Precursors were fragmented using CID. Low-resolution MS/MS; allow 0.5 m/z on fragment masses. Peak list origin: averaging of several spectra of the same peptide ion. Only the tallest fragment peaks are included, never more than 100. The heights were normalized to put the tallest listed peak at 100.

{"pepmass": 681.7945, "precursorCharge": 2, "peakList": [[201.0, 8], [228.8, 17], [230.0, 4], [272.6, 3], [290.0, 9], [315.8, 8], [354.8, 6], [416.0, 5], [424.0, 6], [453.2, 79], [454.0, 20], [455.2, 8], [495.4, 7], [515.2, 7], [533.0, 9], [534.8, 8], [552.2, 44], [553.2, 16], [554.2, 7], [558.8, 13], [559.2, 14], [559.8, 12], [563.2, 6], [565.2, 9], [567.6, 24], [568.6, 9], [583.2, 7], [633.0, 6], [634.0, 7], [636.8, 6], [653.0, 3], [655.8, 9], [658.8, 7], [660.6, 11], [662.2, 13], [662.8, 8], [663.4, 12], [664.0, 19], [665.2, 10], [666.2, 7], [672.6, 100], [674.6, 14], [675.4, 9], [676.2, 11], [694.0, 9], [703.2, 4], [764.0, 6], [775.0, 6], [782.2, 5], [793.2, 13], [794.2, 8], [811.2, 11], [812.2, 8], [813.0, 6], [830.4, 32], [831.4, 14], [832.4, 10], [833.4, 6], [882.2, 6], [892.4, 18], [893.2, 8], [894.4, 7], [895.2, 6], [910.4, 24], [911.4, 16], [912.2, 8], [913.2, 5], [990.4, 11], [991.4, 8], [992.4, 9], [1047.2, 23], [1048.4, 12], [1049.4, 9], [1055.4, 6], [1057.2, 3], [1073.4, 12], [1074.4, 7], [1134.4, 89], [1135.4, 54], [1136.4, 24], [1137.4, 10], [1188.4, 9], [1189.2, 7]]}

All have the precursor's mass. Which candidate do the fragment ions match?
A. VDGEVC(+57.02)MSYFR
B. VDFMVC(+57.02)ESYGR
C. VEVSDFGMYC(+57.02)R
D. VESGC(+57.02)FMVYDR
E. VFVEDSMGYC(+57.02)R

Answer: D, VESGC(+57.02)FMVYDR.

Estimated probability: 0.99
Assignments:
290.0	y2
453.2	y3
552.2	y4
830.4	y6
990.4	y7
1047.2	y8
1134.4	y9
567.6	y9²⁺
533.0	b5
811.2	b7
910.4	b8
1073.4	b9
1188.4	b10
662.2	b6-H2O
793.2	b7-H2O
892.4	b8-H2O
1055.4	b9-H2O
201.0	a2
672.6	precursor-H2O²⁺
553.2	y4 isotope
794.2	b7-H2O isotope
831.4	y6 isotope
911.4	b8 isotope
991.4	y7 isotope
1074.4	b9 isotope
1135.4	y9 isotope